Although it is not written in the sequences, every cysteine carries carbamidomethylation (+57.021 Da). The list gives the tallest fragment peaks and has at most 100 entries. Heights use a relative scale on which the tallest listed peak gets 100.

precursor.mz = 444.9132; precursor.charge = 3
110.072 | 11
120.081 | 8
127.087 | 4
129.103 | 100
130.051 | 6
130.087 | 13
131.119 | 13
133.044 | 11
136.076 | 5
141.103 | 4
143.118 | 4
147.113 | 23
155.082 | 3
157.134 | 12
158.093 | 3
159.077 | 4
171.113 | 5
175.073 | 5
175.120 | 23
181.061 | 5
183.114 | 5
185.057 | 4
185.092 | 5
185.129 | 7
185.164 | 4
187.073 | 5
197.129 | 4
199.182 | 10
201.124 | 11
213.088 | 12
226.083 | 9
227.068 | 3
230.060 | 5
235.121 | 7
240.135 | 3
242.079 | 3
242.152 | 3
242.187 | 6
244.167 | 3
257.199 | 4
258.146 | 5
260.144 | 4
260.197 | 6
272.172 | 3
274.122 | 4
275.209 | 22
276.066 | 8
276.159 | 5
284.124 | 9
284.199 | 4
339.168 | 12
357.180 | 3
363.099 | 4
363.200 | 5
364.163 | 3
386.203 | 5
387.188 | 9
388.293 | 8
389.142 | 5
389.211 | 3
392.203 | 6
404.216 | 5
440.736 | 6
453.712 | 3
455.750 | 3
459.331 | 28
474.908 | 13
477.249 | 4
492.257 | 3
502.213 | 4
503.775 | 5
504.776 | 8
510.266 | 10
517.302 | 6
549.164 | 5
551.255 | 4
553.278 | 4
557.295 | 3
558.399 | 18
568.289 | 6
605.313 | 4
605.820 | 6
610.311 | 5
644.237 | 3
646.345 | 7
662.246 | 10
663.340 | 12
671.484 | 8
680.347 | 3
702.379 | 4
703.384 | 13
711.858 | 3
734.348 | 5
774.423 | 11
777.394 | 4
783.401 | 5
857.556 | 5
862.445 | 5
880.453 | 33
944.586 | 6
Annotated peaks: 129.10 y1-H2O, 130.09 y1-NH3, 133.04 immonium C(cam), 147.11 y1, 257.20 y2-H2O, 274.12 b2, 275.21 y2, 388.29 y3, 459.33 y4, 558.40 y5, 644.24 b6-H2O, 662.25 b6, 671.48 y6, 857.56 y8, 944.59 y9
Sequence: LCDSGELVAIKK
Reliability: 0.99
Modifications: only the fixed ones; Formula: C57H101N15O19S; Calculated monoisotopic mass: 1331.7119 Da; Mass error: +4.4 ppm; Precursor neutral mass: 1331.718 Da

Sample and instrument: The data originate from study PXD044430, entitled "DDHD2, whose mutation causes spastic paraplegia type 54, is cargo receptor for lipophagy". Species of origin: Homo sapiens. Sample conditions: strain: 293T; material: cell lysate; genotype: FLAG-DDHD2 overexpression; treatment: oleic acid; extract: anti-FLAG immunoprecipitation. Proteins were digested with trypsin. Measured on Orbitrap Fusion Lumos (HCD).